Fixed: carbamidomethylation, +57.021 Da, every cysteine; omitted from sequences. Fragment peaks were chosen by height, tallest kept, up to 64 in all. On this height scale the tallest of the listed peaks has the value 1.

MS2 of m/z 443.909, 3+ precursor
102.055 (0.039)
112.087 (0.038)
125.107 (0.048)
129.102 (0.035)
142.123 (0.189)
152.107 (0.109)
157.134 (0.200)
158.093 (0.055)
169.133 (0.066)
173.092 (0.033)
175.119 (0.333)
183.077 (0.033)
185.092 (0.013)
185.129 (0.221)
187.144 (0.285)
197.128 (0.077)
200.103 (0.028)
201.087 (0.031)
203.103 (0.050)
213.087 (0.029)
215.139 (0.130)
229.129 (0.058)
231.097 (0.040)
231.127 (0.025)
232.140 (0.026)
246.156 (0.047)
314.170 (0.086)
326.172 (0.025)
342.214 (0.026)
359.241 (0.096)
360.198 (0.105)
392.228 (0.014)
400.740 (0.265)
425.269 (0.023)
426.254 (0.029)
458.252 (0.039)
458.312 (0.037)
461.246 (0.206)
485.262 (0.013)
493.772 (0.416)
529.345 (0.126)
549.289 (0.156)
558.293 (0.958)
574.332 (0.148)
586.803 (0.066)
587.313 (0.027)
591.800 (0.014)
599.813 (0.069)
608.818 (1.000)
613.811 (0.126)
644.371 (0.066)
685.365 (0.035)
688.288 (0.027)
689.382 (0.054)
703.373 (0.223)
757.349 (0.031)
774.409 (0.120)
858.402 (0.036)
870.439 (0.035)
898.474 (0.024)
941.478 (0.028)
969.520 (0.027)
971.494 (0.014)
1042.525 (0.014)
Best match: LTEADRDAVLAR
Est. probability: 0.99
Molecular formula: C55H96N18O20
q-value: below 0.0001
Protein: 3-hydroxybutyryl-CoA dehydrogenase (Beta-hydroxybutyryl-CoA dehydrogenase) (BHBD) (FRAAL1983, Q0RPA0)
Residues: 92-103
Organism: Frankia alni
Neutral mass: 1328.705 Da
Residues whose order the peaks leave open: none
Fragment ions:
102.06	Imm-E
112.09	Imm-R-NH3
157.13	LA-CO internal
158.09	y1-NH3
173.09	EA-CO internal
175.12	y1
183.08	EA-H2O internal
185.13	LA internal
187.14	a2
197.13	b2-H2O
201.09	EA internal
203.10	TE-CO internal
213.09	TE-H2O internal
215.14	b2
229.13	y2-NH3
231.10	TE internal
246.16	y2
326.17	b3-H2O
342.21	y3-NH3
359.24	y3
392.23	y7-NH3++
400.74	y7++
458.25	y8++
458.31	y4
485.26	y9-NH3++
493.77	y9++
529.35	y5
549.29	y10-H2O++
558.29	y10++
599.81	y11-H2O++
608.82	y11++
644.37	y6
898.47	y8-NH3

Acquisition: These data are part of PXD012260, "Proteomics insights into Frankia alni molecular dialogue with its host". The biological material was derived from Frankia alni ACN14a. The protease here was trypsin. Acquired on Q Exactive.